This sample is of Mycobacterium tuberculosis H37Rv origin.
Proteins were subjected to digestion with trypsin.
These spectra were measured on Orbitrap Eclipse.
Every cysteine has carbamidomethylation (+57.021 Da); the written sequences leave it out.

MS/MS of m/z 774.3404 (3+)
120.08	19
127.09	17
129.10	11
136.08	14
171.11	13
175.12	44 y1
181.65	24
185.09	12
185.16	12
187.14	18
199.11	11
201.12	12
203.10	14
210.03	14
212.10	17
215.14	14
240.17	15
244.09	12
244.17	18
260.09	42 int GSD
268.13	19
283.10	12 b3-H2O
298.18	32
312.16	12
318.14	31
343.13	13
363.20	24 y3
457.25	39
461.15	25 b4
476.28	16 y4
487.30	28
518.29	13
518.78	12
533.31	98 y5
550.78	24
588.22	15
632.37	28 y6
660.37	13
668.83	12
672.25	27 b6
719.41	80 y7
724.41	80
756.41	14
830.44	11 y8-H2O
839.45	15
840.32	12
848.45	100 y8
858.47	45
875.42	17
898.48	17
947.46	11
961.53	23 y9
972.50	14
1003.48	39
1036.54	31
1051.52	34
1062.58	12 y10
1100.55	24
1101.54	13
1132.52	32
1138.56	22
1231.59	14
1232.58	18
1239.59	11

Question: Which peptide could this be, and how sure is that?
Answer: ADNCPNPACGSDTLESVGLSTR
Assignment confidence: confident
Probably mixed in: LVPTSPDDPAVPANR (2+, m/z 774.90): y4 457.25, y7 724.41, y10 1051.52, y11 1138.56, y12 1239.59